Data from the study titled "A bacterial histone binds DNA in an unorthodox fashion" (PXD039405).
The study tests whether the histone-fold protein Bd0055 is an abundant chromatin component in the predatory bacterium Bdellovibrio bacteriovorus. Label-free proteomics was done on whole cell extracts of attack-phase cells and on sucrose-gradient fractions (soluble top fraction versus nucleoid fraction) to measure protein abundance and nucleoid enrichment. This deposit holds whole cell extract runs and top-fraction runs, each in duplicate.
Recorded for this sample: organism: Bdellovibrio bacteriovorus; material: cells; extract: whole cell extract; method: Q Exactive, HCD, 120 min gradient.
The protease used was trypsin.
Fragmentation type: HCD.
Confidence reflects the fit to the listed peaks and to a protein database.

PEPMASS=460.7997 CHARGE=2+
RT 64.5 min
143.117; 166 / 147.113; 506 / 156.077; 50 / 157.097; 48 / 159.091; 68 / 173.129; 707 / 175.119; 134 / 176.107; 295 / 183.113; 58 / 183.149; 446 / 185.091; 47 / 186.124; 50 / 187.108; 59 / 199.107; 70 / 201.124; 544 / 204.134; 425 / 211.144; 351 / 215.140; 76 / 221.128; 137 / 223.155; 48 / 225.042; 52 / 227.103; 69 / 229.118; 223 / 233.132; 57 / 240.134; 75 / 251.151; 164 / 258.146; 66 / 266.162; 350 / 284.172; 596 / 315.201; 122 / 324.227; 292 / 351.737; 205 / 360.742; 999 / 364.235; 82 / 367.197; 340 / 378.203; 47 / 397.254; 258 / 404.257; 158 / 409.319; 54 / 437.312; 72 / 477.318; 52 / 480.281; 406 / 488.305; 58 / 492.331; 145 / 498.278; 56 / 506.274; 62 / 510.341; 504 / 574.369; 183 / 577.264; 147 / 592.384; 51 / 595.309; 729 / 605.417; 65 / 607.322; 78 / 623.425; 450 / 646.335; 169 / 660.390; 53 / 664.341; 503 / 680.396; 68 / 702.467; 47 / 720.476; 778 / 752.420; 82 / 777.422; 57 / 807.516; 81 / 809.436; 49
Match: LSPLLIHK (50%) / ISPLLIHK (50%)
The sequence fits with Ile and with Leu.
Peak annotations (best match): 147.11 = y1; 157.10 = SP-CO internal; 173.13 = a2; 183.11 = b2-H2O; 183.15 = PL-CO internal; 185.09 = SP internal; 201.12 = b2; 211.14 = PL internal; 223.16 = IH-CO internal; 251.15 = IH internal; 266.16 = y2-H2O; 284.17 = y2; 324.23 = PLL internal; 360.74 = y6²⁺; 364.24 = LIH internal; 397.25 = y3; 404.26 = y7²⁺; 437.31 = PLLI internal; 477.32 = LLIH internal; 492.33 = y4-H2O; 510.34 = y4; 574.37 = PLLIH internal; 623.43 = y5; 720.48 = y6; 807.52 = y7